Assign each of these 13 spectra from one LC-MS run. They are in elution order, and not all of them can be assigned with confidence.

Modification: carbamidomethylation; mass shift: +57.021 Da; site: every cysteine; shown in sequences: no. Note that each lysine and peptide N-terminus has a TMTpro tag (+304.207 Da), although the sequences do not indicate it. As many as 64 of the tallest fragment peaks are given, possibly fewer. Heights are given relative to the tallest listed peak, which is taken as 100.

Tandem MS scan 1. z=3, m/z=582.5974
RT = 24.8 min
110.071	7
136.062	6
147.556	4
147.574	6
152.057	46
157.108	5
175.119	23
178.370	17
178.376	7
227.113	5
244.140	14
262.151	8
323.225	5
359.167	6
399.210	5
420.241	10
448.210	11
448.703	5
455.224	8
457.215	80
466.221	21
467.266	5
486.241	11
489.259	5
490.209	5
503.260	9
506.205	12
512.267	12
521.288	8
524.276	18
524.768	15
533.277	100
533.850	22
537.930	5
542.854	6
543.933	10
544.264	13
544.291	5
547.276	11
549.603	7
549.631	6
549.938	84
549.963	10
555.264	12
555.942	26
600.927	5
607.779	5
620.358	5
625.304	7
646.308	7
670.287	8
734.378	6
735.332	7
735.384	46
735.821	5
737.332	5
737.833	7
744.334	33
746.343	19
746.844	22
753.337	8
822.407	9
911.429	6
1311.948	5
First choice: ESVDSRDS(+79.97)SHSR
Match probability: 90%
Alternatives: ESVDSRDSS(+79.97)HSR [10%]
Same sequence; the site is what is uncertain.
Backbone bonds with an ion: 8 of 11 | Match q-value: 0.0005 | Taxon: Mus musculus | Measured neutral mass: 1744.770 Da | Residues whose order the peaks leave open: E1-S2, S5-D7
Ion assignments (top candidate):
110.07 → immonium H
157.11 → y1-H2O
175.12 → y1
244.14 → y2-H2O
262.15 → y2
359.17 → int(DSR)
399.21 → y3
457.22 → y8-H3PO4²⁺
486.24 → y4
506.21 → y8²⁺
521.29 → b2
547.28 → b7²⁺
549.94 → p-H3PO4³⁺
555.26 → y5-H3PO4
607.78 → y11-H3PO4²⁺
620.36 → b3
625.30 → b9-H3PO4²⁺
670.29 → y6-H3PO4
735.38 → b4

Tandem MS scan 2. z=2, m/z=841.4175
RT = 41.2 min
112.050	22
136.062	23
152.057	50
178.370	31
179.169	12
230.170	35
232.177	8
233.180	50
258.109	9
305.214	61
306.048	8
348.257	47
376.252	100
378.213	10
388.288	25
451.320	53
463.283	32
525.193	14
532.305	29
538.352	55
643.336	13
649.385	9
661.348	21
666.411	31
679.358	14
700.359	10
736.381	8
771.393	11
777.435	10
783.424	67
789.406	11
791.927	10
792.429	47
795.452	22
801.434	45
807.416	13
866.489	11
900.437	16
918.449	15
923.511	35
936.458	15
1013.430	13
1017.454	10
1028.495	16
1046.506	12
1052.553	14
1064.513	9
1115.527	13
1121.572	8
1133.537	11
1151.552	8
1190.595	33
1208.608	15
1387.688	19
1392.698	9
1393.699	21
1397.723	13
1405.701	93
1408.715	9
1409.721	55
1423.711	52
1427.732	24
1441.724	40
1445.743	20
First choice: ASS(+79.97)EGAEQSK
Match probability: 99%
Backbone bonds with an ion: 9 of 9 | Taxon: Mus musculus | Measured neutral mass: 1680.820 Da | Residues whose order the peaks leave open: none
Ion assignments:
258.11 → int(EGA)
305.21 → cleaved tag
348.26 → a1
376.25 → b1
451.32 → y1
463.28 → b2
532.31 → b3-H3PO4
538.35 → y2
649.39 → y3-NH3
661.35 → b4-H3PO4
666.41 → y3
777.44 → y4-H2O
789.41 → b6-H3PO4
792.43 → p-H3PO4²⁺
795.45 → y4
866.49 → y5
918.45 → b7-H3PO4
923.51 → y6
1046.51 → b8-H3PO4
1052.55 → y7
1121.57 → y8-H3PO4
1133.54 → b9-H3PO4
1208.61 → y9-H3PO4

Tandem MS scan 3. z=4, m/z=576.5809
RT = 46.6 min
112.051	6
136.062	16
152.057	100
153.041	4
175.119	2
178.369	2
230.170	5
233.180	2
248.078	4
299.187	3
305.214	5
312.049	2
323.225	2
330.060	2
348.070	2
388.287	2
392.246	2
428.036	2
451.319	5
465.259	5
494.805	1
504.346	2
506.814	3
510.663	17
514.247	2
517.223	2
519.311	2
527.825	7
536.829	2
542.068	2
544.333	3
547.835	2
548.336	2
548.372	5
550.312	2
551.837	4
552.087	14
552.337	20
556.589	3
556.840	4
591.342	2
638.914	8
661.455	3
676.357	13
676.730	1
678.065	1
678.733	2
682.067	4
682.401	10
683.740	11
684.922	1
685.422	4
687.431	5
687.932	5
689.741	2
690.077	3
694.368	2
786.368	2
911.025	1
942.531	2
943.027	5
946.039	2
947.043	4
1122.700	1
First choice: SASGS(+79.97)PRPAGAKPK
Match probability: 90%
Backbone bonds with an ion: 6 of 13 | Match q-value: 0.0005 | Taxon: Mus musculus | Measured neutral mass: 2302.294 Da | Residues whose order the peaks leave open: A2-S3, G4-S5, P6-R7, P8-K12
Ion assignments:
305.21 → cleaved tag
392.25 → b1
451.32 → y1
465.26 → b7-H3PO4²⁺
510.66 → y9³⁺
514.25 → b7²⁺
548.37 → y2
550.31 → b3
552.09 → p-H3PO4⁴⁺
552.34 → p-H3PO4⁴⁺ isotope
638.91 → y7²⁺
676.36 → b5-H3PO4

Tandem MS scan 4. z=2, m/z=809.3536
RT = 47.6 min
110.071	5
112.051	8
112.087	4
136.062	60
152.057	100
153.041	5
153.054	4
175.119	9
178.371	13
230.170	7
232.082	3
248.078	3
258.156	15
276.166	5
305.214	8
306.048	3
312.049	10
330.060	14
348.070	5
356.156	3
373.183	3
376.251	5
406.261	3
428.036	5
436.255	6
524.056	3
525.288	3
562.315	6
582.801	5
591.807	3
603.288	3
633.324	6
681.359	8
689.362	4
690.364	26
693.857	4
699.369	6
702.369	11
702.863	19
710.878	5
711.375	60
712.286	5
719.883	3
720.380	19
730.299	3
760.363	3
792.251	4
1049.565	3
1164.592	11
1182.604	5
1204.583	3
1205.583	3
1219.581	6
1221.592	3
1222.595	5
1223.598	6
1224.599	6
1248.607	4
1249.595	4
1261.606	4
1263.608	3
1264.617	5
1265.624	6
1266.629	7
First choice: AGETRFT(+79.97)DT(+79.97)R
Match probability: 60%
Alternatives: AGET(+79.97)RFTDT(+79.97)R [30%]
Same sequence; the site is what is uncertain.
Taxon: Mus musculus | Measured neutral mass: 1616.693 Da
Ion assignments (top candidate):
112.09 → immonium R-NH3
175.12 → y1
258.16 → y2-H3PO4
305.21 → cleaved tag
373.18 → y3-H3PO4
376.25 → b1
525.29 → b7-H3PO4²⁺
562.32 → b3
582.80 → b8-H3PO4²⁺
760.36 → p-H3PO4²⁺
1049.57 → b7-H3PO4
1164.59 → b8-H3PO4

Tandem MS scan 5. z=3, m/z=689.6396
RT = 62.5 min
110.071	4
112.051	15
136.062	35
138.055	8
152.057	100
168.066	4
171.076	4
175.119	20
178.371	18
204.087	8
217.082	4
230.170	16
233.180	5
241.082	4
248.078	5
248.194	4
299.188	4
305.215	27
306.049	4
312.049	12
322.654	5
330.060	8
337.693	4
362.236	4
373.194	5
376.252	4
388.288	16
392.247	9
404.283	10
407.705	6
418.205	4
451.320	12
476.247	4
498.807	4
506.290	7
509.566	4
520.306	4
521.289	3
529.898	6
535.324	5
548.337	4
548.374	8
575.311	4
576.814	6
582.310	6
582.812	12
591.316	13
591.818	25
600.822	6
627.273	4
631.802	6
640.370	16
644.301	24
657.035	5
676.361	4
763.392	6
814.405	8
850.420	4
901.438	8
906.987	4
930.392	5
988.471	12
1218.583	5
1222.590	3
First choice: SNS(+79.97)TSSMSSGLPEQDR
Match probability: 70%
Alternatives: SNST(+79.97)SSMSSGLPEQDR [15%]; SNSTS(+79.97)SMSSGLPEQDR [10%]; SNSTSS(+79.97)MSSGLPEQDR [5%]
Same sequence; the site is what is uncertain.
Taxon: Mus musculus | Measured neutral mass: 2065.897 Da
Ion assignments (top candidate):
175.12 → y1
305.22 → cleaved tag
322.65 → y5²⁺
392.25 → b1
407.71 → y7²⁺
418.21 → y3
506.29 → b2
575.31 → b3-H3PO4
627.27 → y5-NH3
644.30 → y5
676.36 → b4-H3PO4
763.39 → b5-H3PO4
814.41 → y7
850.42 → b6-H3PO4
901.44 → y8
930.39 → b6-H2O
988.47 → y9

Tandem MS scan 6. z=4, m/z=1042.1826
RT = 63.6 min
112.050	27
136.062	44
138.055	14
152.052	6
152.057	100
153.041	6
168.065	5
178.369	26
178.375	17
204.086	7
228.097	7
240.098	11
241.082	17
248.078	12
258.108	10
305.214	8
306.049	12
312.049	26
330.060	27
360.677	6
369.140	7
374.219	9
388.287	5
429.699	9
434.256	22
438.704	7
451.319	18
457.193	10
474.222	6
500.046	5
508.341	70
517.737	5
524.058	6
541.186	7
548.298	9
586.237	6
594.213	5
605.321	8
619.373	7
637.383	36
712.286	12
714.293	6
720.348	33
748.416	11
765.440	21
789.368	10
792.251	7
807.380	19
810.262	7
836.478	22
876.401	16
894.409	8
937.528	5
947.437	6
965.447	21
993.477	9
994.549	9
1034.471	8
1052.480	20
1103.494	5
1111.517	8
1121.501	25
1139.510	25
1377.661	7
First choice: EGGGDSSASSPTEEEQEQGEM(+15.99)S(+79.97)ACSDEGTAQEGK
Match probability: 30%
Alternatives: EGGGDSSASSPTEEEQEQGEM(+15.99)SACS(+79.97)DEGTAQEGK [30%]; EGGGDSSASSPT(+79.97)EEEQEQGEM(+15.99)SACSDEGTAQEGK [20%]; EGGGDSSASS(+79.97)PTEEEQEQGEM(+15.99)SACSDEGTAQEGK [5%]
Same sequence; the site is what is uncertain.
Taxon: Mus musculus | Measured neutral mass: 4164.701 Da
Ion assignments (top candidate):
240.10 → int(EQ-H2O)
258.11 → int(EQ)
305.21 → cleaved tag
374.22 → y4-H2O²⁺
434.26 → b1
451.32 → y1
457.19 → int(PTEE)
508.34 → y2
548.30 → b3
586.24 → int(PTEEE)
605.32 → b4
619.37 → y3-H2O
637.38 → y3
714.29 → int(PTEEEQ)
720.35 → b5
748.42 → y4-NH3
765.44 → y4
789.37 → b6-H2O
807.38 → b6
836.48 → y5
876.40 → b7-H2O
894.41 → b7
937.53 → y6
947.44 → b8-H2O
965.45 → b8
994.55 → y7
1034.47 → b9-H2O
1052.48 → b9
1111.52 → a10
1121.50 → b10-H2O
1139.51 → b10

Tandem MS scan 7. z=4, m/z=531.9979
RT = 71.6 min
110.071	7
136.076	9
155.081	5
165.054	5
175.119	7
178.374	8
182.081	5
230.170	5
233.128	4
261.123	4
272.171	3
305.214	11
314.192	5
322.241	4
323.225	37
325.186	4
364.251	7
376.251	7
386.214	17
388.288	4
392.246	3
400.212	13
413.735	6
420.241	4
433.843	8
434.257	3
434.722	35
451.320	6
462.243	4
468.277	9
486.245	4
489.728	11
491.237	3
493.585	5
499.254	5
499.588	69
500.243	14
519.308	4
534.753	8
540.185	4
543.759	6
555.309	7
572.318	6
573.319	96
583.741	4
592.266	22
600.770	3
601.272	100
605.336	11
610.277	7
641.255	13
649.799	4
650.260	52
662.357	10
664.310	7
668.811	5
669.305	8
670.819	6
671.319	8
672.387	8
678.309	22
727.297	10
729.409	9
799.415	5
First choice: FNSVSCSDPLVS(+79.97)SWR
Match probability: 35%
Alternatives: DCSDPVPQY(+79.97)GGNK [15%]; FNSVSCSDPLVSS(+79.97)WR [10%]
Measured neutral mass: 2123.962 Da
Ion assignments (top candidate):
175.12 → y1
305.21 → cleaved tag
413.74 → y7-H3PO4²⁺
729.41 → y6-H3PO4

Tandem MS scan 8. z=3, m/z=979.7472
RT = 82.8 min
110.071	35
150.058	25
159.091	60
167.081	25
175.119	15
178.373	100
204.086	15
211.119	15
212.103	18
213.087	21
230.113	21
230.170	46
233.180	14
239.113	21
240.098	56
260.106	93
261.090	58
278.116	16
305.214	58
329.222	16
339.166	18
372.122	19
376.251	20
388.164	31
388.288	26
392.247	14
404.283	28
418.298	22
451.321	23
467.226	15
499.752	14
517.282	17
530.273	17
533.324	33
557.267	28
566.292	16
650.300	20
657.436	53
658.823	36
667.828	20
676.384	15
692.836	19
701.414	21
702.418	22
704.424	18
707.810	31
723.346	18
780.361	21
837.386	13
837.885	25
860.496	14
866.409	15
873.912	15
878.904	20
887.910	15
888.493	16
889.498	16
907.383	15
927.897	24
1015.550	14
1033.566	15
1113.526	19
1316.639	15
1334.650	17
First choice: LRT(+79.97)QDDGEDENNTWNGNSTQQM
Match probability: 99%
Backbone bonds with an ion: 7 of 21 | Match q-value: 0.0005 | Taxon: Mus musculus | Measured neutral mass: 2936.220 Da | Residues whose order the peaks leave open: R2-D5, G7-E8, E10-Q20
Ion assignments:
150.06 → y1
159.09 → immonium W
260.11 → y2-H2O
261.09 → y2-NH3
278.12 → y2
305.21 → cleaved tag
329.22 → b3-H3PO4²⁺
388.16 → y3-H2O
418.30 → b1
499.75 → b5²⁺
557.27 → b6²⁺
650.30 → b8²⁺
657.44 → b3-H3PO4
658.82 → b9-H3PO4²⁺
707.81 → b9²⁺
723.35 → b10-H3PO4²⁺
780.36 → b11-H3PO4²⁺
837.39 → b12-H3PO4²⁺
837.89 → b12-H3PO4²⁺ isotope
887.91 → b13-H3PO4²⁺
927.90 → b13-H2O²⁺
1015.55 → b6-H3PO4
1113.53 → b6
1316.64 → b9-H3PO4

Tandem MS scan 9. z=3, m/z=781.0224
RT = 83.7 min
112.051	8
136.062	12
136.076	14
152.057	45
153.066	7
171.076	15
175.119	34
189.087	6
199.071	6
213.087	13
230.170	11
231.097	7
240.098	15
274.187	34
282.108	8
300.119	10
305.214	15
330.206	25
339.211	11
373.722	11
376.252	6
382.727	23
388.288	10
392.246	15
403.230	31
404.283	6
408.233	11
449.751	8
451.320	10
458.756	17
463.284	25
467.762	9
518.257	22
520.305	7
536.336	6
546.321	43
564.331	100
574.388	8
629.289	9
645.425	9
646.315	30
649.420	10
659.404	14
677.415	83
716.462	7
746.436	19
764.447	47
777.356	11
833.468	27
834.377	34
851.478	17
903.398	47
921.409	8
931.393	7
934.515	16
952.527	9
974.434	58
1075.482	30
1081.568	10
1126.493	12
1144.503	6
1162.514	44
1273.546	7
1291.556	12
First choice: SATLSSTESTAS(+79.97)GMQDEVR
Match probability: 95%
Backbone bonds with an ion: 15 of 18 | Taxon: Mus musculus | Measured neutral mass: 2340.045 Da | Residues whose order the peaks leave open: S9-S12
Ion assignments:
171.08 → int(ST-H2O)
175.12 → y1
189.09 → int(ST)
213.09 → int(TE-H2O)
231.10 → int(TE)
274.19 → y2
305.21 → cleaved tag
392.25 → b1
403.23 → y3
463.28 → b2
518.26 → y4
536.34 → a3
546.32 → b3-H2O
564.33 → b3
629.29 → y5-NH3
646.32 → y5
649.42 → a4
659.40 → b4-H2O
677.42 → b4
746.44 → b5-H2O
764.45 → b5
777.36 → y6
833.47 → b6-H2O
834.38 → y7
851.48 → b6
903.40 → y8-H3PO4
934.52 → b7-H2O
952.53 → b7
974.43 → y9-H3PO4
1075.48 → y10-H3PO4
1081.57 → b8
1162.51 → y11-H3PO4
1291.56 → y12-H3PO4

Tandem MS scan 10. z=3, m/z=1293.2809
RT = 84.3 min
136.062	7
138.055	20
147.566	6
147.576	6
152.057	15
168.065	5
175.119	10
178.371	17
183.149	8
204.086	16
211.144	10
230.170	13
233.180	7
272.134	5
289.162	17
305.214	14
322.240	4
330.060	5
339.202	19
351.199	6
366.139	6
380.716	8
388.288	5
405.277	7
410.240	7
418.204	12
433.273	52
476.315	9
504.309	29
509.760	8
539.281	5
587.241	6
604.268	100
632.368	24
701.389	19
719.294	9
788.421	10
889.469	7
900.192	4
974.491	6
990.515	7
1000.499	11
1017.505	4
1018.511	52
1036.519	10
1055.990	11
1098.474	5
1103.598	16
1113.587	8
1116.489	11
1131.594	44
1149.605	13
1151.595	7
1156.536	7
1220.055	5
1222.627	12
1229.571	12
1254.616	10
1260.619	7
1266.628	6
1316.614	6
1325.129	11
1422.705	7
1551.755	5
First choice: QAQS(+79.97)STEIPLQAESGQGTEEEAAKDGEENR
Match probability: 85%
Alternatives: QAQSS(+79.97)TEIPLQAESGQGTEEEAAKDGEENR [10%]
Same sequence; the site is what is uncertain.
Backbone bonds with an ion: 16 of 29 | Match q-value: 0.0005 | Taxon: Mus musculus | Measured neutral mass: 3876.821 Da | Residues whose order the peaks leave open: S4-E7, P9-L10, Q11-E13, S14-E19, E21-A22, G26-E27
Ion assignments (top candidate):
175.12 → y1
183.15 → int(IP-CO)
211.14 → int(IP)
272.13 → y2-NH3
289.16 → y2
305.21 → cleaved tag
339.20 → int(PLQ)
405.28 → a1
410.24 → int(PLQA)
418.20 → y3
433.27 → b1
476.32 → a2
504.31 → b2
539.28 → int(PLQAE)
587.24 → y5-NH3
604.27 → y5
632.37 → b3
701.39 → b4-H3PO4
719.29 → y6
788.42 → b5-H3PO4
889.47 → b6-H3PO4
1018.51 → b7-H3PO4
1055.99 → y17²⁺
1098.47 → b7-H2O
1116.49 → b7
1131.59 → b8-H3PO4
1151.60 → y7
1220.06 → y20²⁺
1222.63 → y8
1229.57 → b8
1260.62 → p-H3PO4³⁺
1316.61 → y22-NH3²⁺
1325.13 → y22²⁺
1422.71 → y10
1551.76 → y11

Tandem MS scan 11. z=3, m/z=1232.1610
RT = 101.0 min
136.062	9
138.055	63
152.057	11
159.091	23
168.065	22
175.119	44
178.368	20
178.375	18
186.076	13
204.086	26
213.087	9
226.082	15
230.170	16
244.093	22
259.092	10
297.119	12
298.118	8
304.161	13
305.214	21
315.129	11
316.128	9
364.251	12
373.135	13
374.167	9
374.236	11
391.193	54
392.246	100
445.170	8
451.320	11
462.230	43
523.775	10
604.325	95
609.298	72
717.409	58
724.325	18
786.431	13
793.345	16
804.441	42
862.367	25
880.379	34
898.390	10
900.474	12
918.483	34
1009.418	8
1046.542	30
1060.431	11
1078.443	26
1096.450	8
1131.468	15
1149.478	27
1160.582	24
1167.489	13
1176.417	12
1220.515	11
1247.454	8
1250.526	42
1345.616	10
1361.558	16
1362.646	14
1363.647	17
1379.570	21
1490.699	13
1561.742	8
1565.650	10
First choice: SPDLSNQNSDQANEEWET(+79.97)ASESS(+79.97)DFASER
Match probability: 60%
Alternatives: SPDLSNQNSDQANEEWETAS(+79.97)ESS(+79.97)DFASER [30%]
Same sequence; the site is what is uncertain.
Taxon: Mus musculus | Measured neutral mass: 3693.461 Da
Ion assignments (top candidate):
159.09 → immonium W
175.12 → y1
213.09 → int(PD)
244.09 → int(DQ)
259.09 → int(EE)
298.12 → int(EW-H2O)
304.16 → y2
305.21 → cleaved tag
315.13 → int(DQA)
316.13 → int(EW)
364.25 → a1
373.14 → int(NEE)
374.17 → y3-NH3
391.19 → y3
392.25 → b1
445.17 → int(EEW)
462.23 → y4
604.33 → b3
609.30 → y5
717.41 → b4
724.33 → y6
786.43 → b5-H2O
793.35 → y7-H3PO4
804.44 → b5
880.38 → y8-H3PO4
900.47 → b6-H2O
918.48 → b6
1009.42 → y9-H3PO4
1046.54 → b7
1096.45 → y10-H3PO4
1160.58 → b8
1167.49 → y11-H3PO4
1176.42 → y10-H2O
1247.45 → y11-H2O
1345.62 → b10-NH3
1362.65 → b10
1363.65 → b10 isotope
1490.70 → b11
1561.74 → b12

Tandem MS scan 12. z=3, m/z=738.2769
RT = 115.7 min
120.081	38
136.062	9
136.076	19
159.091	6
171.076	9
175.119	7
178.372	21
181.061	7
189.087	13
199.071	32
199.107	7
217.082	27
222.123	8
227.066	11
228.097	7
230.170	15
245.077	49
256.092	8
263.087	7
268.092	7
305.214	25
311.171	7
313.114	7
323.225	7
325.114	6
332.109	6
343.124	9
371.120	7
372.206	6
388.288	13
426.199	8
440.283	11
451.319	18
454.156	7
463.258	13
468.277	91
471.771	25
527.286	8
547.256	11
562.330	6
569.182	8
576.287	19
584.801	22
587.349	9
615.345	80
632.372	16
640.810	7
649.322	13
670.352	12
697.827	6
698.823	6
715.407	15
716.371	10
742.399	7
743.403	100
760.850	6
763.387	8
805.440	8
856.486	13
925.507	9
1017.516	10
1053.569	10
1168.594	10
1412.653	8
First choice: YFQIS(+79.97)QDEDGSES(+79.97)ED
Match probability: 55%
Alternatives: YFQIS(+79.97)QDEDGS(+79.97)ESED [40%]
Same sequence; the site is what is uncertain.
Taxon: Mus musculus | Measured neutral mass: 2211.809 Da
Ion assignments (top candidate):
120.08 → immonium F
136.08 → immonium Y
189.09 → int(SE-CO)
199.07 → int(SE-H2O)
217.08 → int(SE)
245.08 → y2-H2O
263.09 → y2
305.21 → cleaved tag
332.11 → y3-H3PO4
440.28 → a1
468.28 → b1
587.35 → a2
615.35 → b2
715.41 → a3
743.40 → b3
856.49 → b4
925.51 → b5-H3PO4
1053.57 → b6-H3PO4
1168.59 → b7-H3PO4
1412.65 → b9-H3PO4

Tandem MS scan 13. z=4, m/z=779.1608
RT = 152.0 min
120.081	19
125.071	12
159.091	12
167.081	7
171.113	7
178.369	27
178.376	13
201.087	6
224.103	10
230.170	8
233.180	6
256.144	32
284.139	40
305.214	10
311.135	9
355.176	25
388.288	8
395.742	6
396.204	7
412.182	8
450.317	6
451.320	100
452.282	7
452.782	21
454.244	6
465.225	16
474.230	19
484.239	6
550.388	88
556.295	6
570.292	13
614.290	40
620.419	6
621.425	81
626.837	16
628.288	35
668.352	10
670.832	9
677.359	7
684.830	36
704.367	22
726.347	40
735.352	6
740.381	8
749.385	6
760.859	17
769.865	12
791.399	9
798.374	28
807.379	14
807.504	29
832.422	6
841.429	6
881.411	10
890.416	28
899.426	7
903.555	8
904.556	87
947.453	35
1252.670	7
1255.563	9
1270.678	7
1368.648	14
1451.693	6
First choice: FHDSSS(+79.97)PLLTSGPSVAELPWAVK
Match probability: 75%
Alternatives: FHDSS(+79.97)SPLLTSGPSVAELPWAVK [25%]
Same sequence; the site is what is uncertain.
Taxon: Mus musculus | Measured neutral mass: 3112.614 Da
Ion assignments (top candidate):
120.08 → immonium F
159.09 → immonium W
171.11 → int(VA)
201.09 → int(AE)
256.14 → int(PW-CO)
284.14 → int(PW)
305.21 → cleaved tag
355.18 → int(PWA)
395.74 → y4-NH3²⁺
396.20 → b4²⁺
451.32 → y1
452.28 → b1
452.78 → y5²⁺
454.24 → int(PWAV)
474.23 → b6-H3PO4²⁺
484.24 → int(PSVAE)
550.39 → y2
621.43 → y3
628.29 → b8²⁺
684.83 → b9²⁺
704.37 → b3
726.35 → b10-H2O²⁺
735.35 → b10²⁺
769.87 → b11-H2O²⁺
791.40 → b4
798.37 → b12-H2O²⁺
807.38 → b12²⁺
807.50 → y4
890.42 → b14-H2O²⁺
899.43 → b14²⁺
904.56 → y5
947.45 → b6-H3PO4
1255.56 → b8
1270.68 → b9-H3PO4
1368.65 → b9
1451.69 → b10-H2O

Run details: The analysed material came from Mus musculus. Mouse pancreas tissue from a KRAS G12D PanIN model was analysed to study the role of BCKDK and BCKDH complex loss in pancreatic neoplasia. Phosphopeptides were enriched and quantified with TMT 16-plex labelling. Pancreas ground under liquid nitrogen, lysed with SDC, S-trap tryptic digestion, TMTpro 16-plex labelling, Fe-NTA phosphopeptide enrichment, nanoLC Orbitrap Fusion Lumos with FAIMS, DDA hrMS2. Experimental condition: material: pancreas tissue; extract: phosphopeptide enrichment (Fe-NTA). The enzyme used for digestion was trypsin. MS instrument: Orbitrap Fusion Lumos | fragmentation: HCD.